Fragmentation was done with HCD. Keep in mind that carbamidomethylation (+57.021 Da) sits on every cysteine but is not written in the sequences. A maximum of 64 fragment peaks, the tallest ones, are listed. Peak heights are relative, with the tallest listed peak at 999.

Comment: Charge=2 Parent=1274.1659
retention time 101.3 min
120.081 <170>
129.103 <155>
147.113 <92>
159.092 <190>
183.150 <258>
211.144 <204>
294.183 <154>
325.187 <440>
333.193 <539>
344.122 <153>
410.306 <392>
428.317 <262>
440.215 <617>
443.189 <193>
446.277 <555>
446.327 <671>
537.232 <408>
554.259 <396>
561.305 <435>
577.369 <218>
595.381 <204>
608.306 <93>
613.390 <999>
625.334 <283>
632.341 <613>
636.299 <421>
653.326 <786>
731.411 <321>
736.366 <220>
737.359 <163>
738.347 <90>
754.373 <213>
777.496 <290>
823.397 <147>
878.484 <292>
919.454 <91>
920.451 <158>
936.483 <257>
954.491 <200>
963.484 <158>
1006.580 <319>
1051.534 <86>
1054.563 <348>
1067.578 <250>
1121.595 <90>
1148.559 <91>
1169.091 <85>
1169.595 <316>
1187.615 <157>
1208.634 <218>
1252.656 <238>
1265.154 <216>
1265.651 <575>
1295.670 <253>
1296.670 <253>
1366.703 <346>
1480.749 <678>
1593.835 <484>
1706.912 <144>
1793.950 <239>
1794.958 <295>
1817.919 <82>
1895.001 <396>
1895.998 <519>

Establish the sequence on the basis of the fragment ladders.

The 2+ precursor ion, m/z 1274.1659, has neutral mass 2546.317 Da.

Starting from water plus a proton (19.018), the y series reads from the C-terminus:
y1 147.113: +128.095 = K
y2 333.193: +186.080 = W
y3 446.277: +113.084 = L/I
y4 561.305: +115.028 = D
y5 632.341: +71.036 = A
y6 731.411: +99.070 = V
y7 878.484: +147.073 = F
y8 1006.580: +128.096 = K
y9 1121.595: +115.015 = D
y10 1208.634: +87.039 = S
y11 1295.670: +87.036 = S
y12 1366.703: +71.033 = A
y13 1480.749: +114.046 = N
y14 1593.835: +113.086 = L/I
y15 1706.912: +113.077 = L/I
y16 1793.950: +87.038 = S
y17 1895.001: +101.051 = T
What remains between the final y ion and the whole peptide (MH+)? 652.32 = a stretch that the mass alone does not identify

We read the b series from the N-terminus, starting from a proton (1.007):
b2 211.144: +210.137 = a gap, perhaps L/I + P
b3 325.187: +114.043 = N
b4 440.215: +115.028 = D
b5 554.259: +114.044 = N
b6 653.326: +99.067 = V
b7 754.373: +101.047 = T
b9 954.491: +200.118 = a gap, perhaps L/I + S, or T + V
b10 1067.578: +113.087 = L/I
b12 1252.656: +185.078 = a gap, perhaps A + N, or G + Q

These steps get as far as <gap 210.137>NDNVTSLLNASSDKFVADLWK, leaving the gaps open. L = Leu or Ile.

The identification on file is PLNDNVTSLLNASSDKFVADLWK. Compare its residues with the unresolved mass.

PL weighs 210.137, for the gap of 210.137.
Total: 2546.302 Da calculated, 2546.317 Da from the precursor.

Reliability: 0.90
Peak assignments:
b_6: 653.326
y_13: 1480.749
b_4: 440.215
y_5: 632.341
parent-17(2+): 1265.651
y_3: 446.277
y_2: 333.193
y_17 13C: 1895.998
y_14: 1593.835
b_3: 325.187
y_4: 561.305
b_6-17: 636.299
b_5-17: 537.232
b_5: 554.259
y_17: 1895.001
y_19(2+): 1054.563
y_12: 1366.703
y_6: 731.411
y_8: 1006.580
y_16 13C: 1794.958
y_7: 878.484
a_6: 625.334
a_2: 183.150
b_9-18: 936.483
y_11 13C: 1296.670
y_11: 1295.670
b_10: 1067.578
y_16: 1793.950
b_12: 1252.656
b_7-18: 736.366
y_10: 1208.634
parent-18(2+): 1265.154
b_7: 754.373
b_2: 211.144
b_9: 954.491
int NDNV: 443.189
immonium W: 159.092
immonium F: 120.081
y_1-18: 129.103
int NDN: 344.122
b_8-18: 823.397
y_15: 1706.912
y_1: 147.113
y_9: 1121.595
b_20(2+): 1051.534
y_21(2+): 1169.091